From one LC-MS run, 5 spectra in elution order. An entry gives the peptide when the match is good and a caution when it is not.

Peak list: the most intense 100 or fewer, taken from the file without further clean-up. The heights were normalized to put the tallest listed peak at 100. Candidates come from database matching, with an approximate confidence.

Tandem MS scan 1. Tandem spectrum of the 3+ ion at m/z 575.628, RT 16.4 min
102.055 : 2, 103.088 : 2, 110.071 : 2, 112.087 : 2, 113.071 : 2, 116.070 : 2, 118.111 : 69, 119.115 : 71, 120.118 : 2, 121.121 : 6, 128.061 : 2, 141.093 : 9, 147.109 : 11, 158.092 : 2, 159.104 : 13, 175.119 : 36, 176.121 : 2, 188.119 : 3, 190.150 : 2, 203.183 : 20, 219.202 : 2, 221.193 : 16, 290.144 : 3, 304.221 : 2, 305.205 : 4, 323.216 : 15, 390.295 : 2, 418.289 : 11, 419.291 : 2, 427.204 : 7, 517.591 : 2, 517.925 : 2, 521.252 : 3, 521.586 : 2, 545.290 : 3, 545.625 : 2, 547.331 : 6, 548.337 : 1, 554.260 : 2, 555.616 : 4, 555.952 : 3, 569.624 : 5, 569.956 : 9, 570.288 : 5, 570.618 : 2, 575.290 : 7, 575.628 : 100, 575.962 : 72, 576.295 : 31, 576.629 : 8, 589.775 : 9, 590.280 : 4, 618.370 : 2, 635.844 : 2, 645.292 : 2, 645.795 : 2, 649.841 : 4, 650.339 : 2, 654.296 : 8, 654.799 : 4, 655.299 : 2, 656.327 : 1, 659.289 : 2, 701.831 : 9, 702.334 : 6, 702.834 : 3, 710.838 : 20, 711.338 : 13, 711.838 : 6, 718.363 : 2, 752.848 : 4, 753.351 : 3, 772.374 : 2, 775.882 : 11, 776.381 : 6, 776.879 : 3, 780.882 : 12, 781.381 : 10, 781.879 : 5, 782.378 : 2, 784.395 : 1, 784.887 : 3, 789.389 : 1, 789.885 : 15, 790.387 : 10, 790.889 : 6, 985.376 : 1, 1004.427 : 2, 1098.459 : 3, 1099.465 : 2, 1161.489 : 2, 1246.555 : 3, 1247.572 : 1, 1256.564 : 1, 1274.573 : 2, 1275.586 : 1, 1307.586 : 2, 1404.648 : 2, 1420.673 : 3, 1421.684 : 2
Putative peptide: no reliable match

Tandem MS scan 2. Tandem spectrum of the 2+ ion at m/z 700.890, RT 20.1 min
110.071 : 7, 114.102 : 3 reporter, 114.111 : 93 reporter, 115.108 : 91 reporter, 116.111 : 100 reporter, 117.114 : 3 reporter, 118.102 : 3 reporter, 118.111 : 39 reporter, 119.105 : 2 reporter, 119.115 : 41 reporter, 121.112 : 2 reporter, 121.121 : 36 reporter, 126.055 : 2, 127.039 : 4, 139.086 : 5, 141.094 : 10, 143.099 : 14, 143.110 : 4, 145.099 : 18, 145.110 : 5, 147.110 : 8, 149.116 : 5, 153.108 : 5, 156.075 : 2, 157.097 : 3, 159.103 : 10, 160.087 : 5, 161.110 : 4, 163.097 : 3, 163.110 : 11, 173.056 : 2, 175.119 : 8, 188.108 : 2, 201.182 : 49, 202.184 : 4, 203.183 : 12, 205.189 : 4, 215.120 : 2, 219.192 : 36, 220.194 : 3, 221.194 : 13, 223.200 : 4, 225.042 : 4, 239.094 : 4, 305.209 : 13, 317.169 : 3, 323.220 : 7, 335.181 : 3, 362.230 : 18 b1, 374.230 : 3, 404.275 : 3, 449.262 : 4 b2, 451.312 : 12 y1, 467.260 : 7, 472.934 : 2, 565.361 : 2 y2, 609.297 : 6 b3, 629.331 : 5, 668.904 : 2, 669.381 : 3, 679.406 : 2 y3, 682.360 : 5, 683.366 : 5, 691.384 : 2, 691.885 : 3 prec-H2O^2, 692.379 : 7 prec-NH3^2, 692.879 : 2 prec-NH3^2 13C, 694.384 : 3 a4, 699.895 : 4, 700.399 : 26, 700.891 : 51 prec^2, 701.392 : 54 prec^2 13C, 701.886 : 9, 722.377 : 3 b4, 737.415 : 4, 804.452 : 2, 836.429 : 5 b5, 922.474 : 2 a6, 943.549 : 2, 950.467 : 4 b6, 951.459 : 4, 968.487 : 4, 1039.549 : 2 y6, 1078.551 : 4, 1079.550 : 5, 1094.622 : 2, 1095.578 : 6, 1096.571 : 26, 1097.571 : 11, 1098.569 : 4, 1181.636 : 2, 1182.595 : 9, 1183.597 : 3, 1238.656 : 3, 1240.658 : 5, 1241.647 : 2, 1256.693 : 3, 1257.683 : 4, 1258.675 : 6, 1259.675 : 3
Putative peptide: [iTRAQ8plex]-GSC[Carbamidomethyl]LNNK[iTRAQ8plex] (tentative)

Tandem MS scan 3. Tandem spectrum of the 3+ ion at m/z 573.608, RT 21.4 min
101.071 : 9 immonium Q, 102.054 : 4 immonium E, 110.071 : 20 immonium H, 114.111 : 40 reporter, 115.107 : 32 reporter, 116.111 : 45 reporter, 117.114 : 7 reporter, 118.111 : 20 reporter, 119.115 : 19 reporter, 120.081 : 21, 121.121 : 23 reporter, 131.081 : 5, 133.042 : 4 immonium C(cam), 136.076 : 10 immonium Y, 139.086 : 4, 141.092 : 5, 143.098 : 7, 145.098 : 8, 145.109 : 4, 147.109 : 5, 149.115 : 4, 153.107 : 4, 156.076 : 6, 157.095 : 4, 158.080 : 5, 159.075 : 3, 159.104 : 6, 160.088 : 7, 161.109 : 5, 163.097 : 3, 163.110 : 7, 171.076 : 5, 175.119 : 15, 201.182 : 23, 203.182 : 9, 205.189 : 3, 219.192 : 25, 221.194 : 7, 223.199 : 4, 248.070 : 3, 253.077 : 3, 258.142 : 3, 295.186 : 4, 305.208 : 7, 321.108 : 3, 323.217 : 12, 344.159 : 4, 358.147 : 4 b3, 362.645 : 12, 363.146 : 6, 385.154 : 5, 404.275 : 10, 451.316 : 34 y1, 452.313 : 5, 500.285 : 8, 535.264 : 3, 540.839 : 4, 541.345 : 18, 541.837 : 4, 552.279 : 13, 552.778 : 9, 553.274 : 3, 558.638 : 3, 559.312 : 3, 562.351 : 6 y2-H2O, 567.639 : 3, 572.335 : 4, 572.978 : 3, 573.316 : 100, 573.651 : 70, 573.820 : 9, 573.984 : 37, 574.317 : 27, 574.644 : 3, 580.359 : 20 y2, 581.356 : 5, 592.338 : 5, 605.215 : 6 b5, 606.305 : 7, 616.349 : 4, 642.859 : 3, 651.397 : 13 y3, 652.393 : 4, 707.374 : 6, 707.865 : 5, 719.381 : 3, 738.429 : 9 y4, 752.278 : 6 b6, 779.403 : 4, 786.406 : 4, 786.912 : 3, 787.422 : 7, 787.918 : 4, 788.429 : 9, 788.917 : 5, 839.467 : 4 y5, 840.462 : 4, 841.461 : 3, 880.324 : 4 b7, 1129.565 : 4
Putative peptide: YGHSC[Carbamidomethyl]FQTSAEK[iTRAQ8plex] (firm)
Mods: carbamidomethylation on C5 and an iTRAQ 8-plex tag on K12
Matched intensity: 33%
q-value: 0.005

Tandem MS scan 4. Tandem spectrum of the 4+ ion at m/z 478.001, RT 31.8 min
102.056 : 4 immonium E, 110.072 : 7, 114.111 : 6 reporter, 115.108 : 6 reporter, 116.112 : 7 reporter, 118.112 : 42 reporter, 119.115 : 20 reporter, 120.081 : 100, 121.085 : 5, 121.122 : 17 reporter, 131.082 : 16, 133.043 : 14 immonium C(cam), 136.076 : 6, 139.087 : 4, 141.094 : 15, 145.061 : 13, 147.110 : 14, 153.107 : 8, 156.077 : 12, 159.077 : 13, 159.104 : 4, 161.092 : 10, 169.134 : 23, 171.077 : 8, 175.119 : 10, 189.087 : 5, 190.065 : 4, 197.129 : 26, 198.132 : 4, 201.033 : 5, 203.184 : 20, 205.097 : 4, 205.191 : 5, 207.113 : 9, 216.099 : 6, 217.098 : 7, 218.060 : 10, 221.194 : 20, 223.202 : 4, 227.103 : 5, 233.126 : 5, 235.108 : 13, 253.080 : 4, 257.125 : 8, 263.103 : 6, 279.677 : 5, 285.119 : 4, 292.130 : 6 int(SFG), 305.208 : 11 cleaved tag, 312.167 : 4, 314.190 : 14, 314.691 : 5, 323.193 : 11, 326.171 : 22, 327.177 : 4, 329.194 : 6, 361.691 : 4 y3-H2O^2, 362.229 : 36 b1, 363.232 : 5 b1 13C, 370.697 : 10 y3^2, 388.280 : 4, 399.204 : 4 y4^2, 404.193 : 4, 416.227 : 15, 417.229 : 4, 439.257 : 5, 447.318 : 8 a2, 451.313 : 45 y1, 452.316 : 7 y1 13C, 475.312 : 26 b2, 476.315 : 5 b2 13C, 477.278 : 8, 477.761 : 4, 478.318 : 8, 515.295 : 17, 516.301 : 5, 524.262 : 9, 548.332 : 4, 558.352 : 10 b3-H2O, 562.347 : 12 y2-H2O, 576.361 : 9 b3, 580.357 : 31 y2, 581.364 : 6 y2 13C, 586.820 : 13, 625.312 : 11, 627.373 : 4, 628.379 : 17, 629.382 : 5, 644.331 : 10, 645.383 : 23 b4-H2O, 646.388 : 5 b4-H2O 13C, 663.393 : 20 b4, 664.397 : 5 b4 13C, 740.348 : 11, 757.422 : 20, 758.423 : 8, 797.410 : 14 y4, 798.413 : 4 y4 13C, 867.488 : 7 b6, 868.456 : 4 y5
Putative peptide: [iTRAQ8plex]-GITSFGSSAGC[Carbamidomethyl]EK[iTRAQ8plex] (firm)
Mods: an iTRAQ 8-plex tag on the N-terminus, carbamidomethylation on C11 and an iTRAQ 8-plex tag on K13
Matched intensity: 38%
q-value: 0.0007
Specificity: one end was not made by the enzyme

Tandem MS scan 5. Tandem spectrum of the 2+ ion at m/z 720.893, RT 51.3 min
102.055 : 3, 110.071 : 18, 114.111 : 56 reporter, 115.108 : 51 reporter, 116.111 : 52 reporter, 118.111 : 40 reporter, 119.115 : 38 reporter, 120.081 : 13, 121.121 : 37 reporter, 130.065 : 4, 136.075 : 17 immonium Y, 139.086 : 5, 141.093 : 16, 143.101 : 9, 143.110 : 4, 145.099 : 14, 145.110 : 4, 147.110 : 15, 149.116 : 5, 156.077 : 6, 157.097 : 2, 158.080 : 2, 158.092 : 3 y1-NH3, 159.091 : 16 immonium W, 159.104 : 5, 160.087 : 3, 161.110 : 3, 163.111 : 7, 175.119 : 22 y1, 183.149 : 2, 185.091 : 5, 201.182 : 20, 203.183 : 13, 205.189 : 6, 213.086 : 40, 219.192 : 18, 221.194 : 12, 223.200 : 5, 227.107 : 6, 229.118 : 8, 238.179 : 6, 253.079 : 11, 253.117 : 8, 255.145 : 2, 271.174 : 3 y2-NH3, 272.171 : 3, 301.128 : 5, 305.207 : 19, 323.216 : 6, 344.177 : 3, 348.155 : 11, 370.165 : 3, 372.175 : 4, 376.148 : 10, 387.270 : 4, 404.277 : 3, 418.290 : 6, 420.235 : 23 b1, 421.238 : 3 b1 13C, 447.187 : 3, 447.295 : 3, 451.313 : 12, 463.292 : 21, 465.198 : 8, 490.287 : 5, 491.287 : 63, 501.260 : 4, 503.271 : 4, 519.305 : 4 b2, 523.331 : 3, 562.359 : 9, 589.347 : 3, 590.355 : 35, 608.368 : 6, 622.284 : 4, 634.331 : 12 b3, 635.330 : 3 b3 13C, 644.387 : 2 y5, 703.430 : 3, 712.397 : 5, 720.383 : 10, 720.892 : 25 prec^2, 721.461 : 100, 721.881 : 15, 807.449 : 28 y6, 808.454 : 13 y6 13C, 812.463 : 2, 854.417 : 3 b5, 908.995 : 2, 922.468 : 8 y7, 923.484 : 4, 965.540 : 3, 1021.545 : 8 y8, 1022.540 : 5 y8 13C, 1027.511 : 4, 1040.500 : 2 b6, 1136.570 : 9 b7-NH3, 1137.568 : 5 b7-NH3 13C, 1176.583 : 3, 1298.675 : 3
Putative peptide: [iTRAQ8plex]-DVN[Deamidated]YGWLLR (firm)
Mods: an iTRAQ 8-plex tag on the N-terminus and deamidation on N3
Matched intensity: 40%
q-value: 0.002

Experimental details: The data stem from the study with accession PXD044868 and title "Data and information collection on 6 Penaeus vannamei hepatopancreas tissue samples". The material is from Penaeus vannamei. Shrimp (Penaeus vannamei) were injected with dsRNA against interferon regulatory factor (PvIRF) or control EGFP dsRNA, then infected with white spot syndrome virus 12 h later. Hepatopancreas was collected 12 h after infection, pooled into three subgroups per group, and profiled by iTRAQ quantitative proteomics. Recorded for this sample: material: hepatopancreas; treatment: white spot syndrome virus infection; time: 12 h post infection. The digesting enzyme was trypsin. Source instrument: Q Exactive HF.